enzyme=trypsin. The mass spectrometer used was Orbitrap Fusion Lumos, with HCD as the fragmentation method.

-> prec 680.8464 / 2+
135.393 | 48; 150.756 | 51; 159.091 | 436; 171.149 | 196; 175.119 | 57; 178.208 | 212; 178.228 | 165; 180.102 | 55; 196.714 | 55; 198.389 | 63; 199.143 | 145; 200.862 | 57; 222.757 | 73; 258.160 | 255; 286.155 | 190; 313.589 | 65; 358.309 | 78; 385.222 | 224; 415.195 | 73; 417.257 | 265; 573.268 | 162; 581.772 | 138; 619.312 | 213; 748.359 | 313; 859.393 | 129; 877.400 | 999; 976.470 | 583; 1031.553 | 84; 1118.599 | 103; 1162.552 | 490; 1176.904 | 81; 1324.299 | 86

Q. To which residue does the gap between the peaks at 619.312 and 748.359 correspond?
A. Delta = 129.047; match: glutamate (E) (residue mass 129.043).

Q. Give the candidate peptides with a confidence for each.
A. VVWVEESDK[GG]R 0.99

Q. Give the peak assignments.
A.
159.09 immonium W
171.15 a2
175.12 y1
199.14 b2
258.16 int(VW-28)
286.16 int(VW)
385.22 b3
415.20 int(WVE)
417.26 y2
573.27 y8-17^2
581.77 y8^2
619.31 y4
748.36 y5
859.39 y6-18
877.40 y6
976.47 y7
1162.55 y8

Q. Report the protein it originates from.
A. ATP-dependent RNA helicase DDX3X (DDX3X, O00571), residues 419 to 428.